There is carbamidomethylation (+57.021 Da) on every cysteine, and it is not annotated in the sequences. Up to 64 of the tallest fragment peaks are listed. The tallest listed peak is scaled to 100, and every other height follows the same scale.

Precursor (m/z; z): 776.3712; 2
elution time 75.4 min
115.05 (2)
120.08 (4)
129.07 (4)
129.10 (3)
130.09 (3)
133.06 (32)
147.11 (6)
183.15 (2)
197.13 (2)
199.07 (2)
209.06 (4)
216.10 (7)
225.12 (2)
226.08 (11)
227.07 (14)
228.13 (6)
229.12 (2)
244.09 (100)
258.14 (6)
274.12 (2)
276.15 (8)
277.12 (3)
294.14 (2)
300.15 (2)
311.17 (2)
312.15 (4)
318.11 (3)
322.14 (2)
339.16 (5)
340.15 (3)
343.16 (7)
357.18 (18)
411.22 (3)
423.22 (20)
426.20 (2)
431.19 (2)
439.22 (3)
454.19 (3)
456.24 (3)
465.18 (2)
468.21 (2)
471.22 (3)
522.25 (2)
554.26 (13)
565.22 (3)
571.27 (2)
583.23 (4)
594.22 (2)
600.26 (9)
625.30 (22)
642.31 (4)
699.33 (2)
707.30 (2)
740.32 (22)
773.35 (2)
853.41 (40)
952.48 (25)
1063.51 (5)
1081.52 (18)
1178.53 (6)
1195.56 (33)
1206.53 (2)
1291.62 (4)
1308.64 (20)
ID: DQLNEVLDAMFEK (confidence 99%)
Formula: C67H106N16O24S | Precursor mass error: -0.5 ppm | Backbone bonds with an ion: 11 of 12 | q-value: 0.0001 | Protein match: cAMP-dependent protein kinase type II regulatory subunit (LOC116305393, A0A6P8IVX7)
Labelled peaks: 244.09 [b2], 853.41 [y7], 1195.56 [y10], 952.48 [y8], 740.32 [y6], 625.30 [y5], 1308.64 [y11], 423.22 [y3], 357.18 [b3], 1081.52 [y9], 227.07 [b2-NH3], 554.26 [y4], 226.08 [b2-H2O], 600.26 [b5], 276.15 [y2], 343.16 [internal-NEV], 216.10 [a2], 147.11 [y1], 228.13 [internal-LN], 258.14 [y2-H2O], 1178.53 [y10-NH3], 1063.51 [y9-H2O], 339.16 [b3-H2O], 1291.62 [y11-NH3], 120.08 [F immonium], 583.23 [b5-NH3], 129.10 [y1-H2O], 456.24 [internal-LNEV], 454.19 [b4-NH3], 340.15 [b3-NH3], 277.12 [internal-FE], 471.22 [b4], 130.09 [y1-NH3], 318.11 [internal-DAM], 300.15 [internal-LDA], 465.18 [internal-DAMF], 431.19 [internal-LDAM], 229.12 [internal-EV], 699.33 [b6]

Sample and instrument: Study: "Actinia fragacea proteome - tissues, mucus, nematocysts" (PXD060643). The specimen is from Actinia fragacea. Sample details: extract: SDT buffer protein extract, trypsin digest. Enzymatic digestion was performed using trypsin. MS2 spectra: HCD, acquired on Q Exactive HF.